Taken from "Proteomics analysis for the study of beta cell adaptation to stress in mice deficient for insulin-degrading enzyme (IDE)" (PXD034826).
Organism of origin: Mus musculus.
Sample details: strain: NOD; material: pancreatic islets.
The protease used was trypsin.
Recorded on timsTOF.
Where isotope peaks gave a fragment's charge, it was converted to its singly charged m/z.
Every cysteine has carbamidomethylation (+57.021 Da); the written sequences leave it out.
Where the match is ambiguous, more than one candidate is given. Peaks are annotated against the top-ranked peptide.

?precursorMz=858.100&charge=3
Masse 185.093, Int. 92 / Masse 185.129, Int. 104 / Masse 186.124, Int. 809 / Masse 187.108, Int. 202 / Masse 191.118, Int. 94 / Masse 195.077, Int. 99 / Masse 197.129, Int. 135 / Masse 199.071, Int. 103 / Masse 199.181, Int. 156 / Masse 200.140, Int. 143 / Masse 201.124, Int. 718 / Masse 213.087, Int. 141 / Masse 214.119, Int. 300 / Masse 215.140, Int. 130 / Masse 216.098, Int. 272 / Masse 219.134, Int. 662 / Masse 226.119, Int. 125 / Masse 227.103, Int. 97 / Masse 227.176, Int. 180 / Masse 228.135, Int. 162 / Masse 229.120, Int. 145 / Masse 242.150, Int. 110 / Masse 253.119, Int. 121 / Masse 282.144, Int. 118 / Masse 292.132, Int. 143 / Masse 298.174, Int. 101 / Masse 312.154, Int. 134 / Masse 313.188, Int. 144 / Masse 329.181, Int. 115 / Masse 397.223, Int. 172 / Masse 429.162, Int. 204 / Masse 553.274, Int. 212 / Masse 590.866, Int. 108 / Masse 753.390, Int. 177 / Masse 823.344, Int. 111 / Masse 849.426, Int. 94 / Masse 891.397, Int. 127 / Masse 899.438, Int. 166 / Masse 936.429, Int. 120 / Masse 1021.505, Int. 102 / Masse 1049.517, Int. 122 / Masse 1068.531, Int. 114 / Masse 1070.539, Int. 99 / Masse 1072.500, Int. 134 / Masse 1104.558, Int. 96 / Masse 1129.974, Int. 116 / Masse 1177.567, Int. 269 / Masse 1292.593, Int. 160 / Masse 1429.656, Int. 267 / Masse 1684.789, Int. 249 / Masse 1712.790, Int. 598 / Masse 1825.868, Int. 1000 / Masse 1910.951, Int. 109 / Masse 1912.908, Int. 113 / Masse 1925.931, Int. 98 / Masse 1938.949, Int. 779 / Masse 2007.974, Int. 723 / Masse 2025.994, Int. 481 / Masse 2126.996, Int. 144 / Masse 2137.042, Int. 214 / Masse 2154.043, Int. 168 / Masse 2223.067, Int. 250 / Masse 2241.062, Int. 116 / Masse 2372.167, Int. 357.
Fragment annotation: b2 = 201.124, y2 = 219.134, b3 = 298.174, y3-H2O = 329.181, PWL internal = 397.223, PDTD internal = 429.162, y17-NH3^2 = 1021.505, b19-H2O^2 = 1104.558, b20^2 = 1177.567, b16 = 1912.908, b17-H2O = 2007.974, b17 = 2025.994, y20 = 2372.167
Interpretation: VTPDTDWAHLLQDHPWLLSQSL
Est. probability: 35%
Measured neutral mass: 2571.278 Da